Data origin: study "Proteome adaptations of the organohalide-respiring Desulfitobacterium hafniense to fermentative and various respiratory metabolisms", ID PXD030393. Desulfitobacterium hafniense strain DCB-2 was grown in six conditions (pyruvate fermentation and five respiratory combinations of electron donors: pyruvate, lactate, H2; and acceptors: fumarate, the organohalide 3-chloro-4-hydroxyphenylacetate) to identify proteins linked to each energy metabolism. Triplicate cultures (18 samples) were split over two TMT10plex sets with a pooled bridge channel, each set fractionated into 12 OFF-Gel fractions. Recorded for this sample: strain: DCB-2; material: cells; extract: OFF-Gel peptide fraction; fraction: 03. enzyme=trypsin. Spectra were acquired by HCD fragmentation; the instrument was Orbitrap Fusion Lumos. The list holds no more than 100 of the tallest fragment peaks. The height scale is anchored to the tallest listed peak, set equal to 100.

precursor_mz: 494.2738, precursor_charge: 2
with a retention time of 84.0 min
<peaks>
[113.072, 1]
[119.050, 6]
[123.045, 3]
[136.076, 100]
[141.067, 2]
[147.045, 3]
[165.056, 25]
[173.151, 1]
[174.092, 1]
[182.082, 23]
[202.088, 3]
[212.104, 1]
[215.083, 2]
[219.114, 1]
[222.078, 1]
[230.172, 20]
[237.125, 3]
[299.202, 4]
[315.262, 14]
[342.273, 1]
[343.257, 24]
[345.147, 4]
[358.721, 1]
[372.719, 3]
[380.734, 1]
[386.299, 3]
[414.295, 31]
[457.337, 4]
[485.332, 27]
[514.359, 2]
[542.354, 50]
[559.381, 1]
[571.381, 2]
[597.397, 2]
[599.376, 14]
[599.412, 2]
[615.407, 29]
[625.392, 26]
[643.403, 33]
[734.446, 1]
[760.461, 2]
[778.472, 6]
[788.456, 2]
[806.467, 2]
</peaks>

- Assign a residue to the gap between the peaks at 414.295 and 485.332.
  The spacing comes out at 71.037. That corresponds to alanine (A), residue mass 71.037.

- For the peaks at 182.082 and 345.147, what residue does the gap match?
  The separation is 163.065, consistent with tyrosine (Y) at residue mass 163.063.

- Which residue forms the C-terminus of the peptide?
  Tyrosine, i.e. Y.

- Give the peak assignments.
  m/z 182.08: y1
m/z 345.15: y2
m/z 343.26: b1
m/z 414.30: b2
m/z 485.33: b3
m/z 542.35: b4
m/z 643.40: b5
m/z 806.47: b6
m/z 625.39: b5-H2O
m/z 788.46: b6-H2O
m/z 315.26: a1
m/z 386.30: a2
m/z 457.34: a3
m/z 514.36: a4
m/z 615.41: a5
m/z 778.47: a6
m/z 136.08: Imm-Y
m/z 230.17: cleaved tag

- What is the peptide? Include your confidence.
  1. (+229.16)-IAAGTYY, probability 0.99

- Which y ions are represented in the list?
  y1 and y2.

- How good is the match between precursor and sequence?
  The calculated m/z comes out at 494.2711, for an error of +5.5 ppm.

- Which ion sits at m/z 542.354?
  The signal at m/z 542.354 is annotated b4: the first 4 residues (IAAG), charge 1+.